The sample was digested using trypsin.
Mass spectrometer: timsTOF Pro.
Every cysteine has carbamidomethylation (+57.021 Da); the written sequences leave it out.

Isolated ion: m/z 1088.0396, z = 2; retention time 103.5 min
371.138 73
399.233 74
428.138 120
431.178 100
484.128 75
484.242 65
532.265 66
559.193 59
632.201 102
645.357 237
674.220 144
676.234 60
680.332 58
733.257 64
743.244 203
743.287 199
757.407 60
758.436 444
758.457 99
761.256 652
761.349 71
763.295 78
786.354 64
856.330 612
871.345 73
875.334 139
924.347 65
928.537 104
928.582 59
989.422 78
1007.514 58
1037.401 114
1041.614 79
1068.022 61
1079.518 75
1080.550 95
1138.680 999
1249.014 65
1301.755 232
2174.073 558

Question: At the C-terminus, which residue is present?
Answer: Arginine (R)

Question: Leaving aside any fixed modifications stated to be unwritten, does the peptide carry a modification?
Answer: Yes - acetylation on the N-terminus.

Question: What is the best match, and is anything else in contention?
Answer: [Acetyl]-AGADSDDSLYPIAVLIDELR, 99%

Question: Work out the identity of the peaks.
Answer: 399.233 -> y3-18; 431.178 -> int DDSL; 532.265 -> y4; 559.193 -> b6; 645.357 -> y5; 674.220 -> b7; 733.257 -> a8; 743.244 -> b8-18; 758.436 -> y6; 761.256 -> b8; 856.330 -> b9-18; 928.537 -> y8; 1037.401 -> b10; 1041.614 -> y9; 1079.518 -> parent-17^2; 1138.680 -> y10; 1301.755 -> y11

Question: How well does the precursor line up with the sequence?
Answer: Taking 1088.0444 as the calculated m/z, the error equals -4.4 ppm.

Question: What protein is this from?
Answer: Serine/threonine-protein phosphatase 2A 65 kDa regulatory subunit A beta isoform (LOC113081961, A0A6P6NMB3, Carassius auratus), residues 2 to 21 (not unique: other genes encoding it, 12).

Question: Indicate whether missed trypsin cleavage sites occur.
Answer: None were missed.